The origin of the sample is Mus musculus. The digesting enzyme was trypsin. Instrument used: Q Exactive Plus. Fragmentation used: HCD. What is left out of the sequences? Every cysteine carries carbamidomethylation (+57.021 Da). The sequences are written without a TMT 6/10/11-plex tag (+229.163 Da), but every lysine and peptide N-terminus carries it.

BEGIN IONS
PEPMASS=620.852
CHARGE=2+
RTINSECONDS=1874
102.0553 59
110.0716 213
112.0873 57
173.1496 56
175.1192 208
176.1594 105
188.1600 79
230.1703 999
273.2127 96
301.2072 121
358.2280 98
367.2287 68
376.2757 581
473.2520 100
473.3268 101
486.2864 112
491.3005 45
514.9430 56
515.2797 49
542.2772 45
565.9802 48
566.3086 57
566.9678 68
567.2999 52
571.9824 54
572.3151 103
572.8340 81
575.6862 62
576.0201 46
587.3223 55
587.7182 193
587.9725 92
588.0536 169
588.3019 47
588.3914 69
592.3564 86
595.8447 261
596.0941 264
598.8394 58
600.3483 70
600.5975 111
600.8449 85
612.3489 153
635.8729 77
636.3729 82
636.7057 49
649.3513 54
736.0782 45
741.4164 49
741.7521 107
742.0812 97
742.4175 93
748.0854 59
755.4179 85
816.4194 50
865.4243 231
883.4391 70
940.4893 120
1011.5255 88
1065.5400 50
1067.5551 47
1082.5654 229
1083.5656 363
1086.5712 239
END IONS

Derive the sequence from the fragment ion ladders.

The neutral mass calculated from the precursor m/z 620.852 and charge 2+ is 1239.689 Da.

y ladder from the C-terminus, baseline water + proton = 19.018:
y1 376.2757: +357.2579 = K(+229.16)
y2 491.3005: +115.0248 = D
y3 592.3564: +101.0559 = T
y4 755.4179: +163.0615 = Y
y6 940.4893: +185.0714 = a gap that fits A + N, or G + Q (order open)
From the final y ion to the full peptide (MH+): 300.21 = A with the terminal +229.16

b fragments, read from the N-terminus, starting with one proton (1.007):
b1 301.2072: +300.1999 = A with the terminal +229.16
b2 358.2280: +57.0208 = G
b3 486.2864: +128.0584 = Q
b4 649.3513: +163.0649 = Y
b6 865.4243: +216.0730 = a gap that fits D + T, or E + S (order open)
From: last b ion; to: whole peptide (MH+ - H2O); difference: 357.26 = K(+229.16)

Peptide match AGQYTDK; calc. mass 1239.686 Da.

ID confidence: high, 99%
Assignments:
376.28: y1
491.30: y2
592.36: y3
755.42: y4
940.49: y6
301.21: b1
358.23: b2
486.29: b3
649.35: b4
865.42: b6
273.21: a1
230.17: cleaved tag